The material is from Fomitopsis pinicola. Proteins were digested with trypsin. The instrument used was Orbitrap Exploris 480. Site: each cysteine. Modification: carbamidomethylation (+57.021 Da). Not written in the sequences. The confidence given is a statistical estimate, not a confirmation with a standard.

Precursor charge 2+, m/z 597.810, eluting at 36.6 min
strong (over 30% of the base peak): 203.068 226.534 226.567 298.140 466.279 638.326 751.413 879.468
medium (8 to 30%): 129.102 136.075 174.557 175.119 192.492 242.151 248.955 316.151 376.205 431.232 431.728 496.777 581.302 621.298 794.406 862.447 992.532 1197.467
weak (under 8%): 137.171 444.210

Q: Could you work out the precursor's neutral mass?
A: 1193.605 Da, found by subtracting 1.00728 from the m/z and multiplying the difference by 2.

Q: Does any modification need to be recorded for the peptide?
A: No modifications to list.

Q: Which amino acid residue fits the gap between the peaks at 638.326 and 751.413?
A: A difference of 113.087 is observed; it matches leucine or isoleucine (L/I), residue mass 113.084.

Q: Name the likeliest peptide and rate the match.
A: DSLQLGDKYR
Conf.: very high
Runners-up: none

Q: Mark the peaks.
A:
751.41 → y6
638.33 → y5
879.47 → y7
298.14 → b3-H2O
203.07 → b2
466.28 → y3
242.15 → int. LQ
175.12 → y1
862.45 → y7-NH3
431.23 → y7-H2O²⁺
316.15 → b3
431.73 → y7-NH3²⁺
136.08 → imm Y
496.78 → y8²⁺
581.30 → y4
376.21 → y6²⁺
621.30 → y5-NH3
444.21 → b4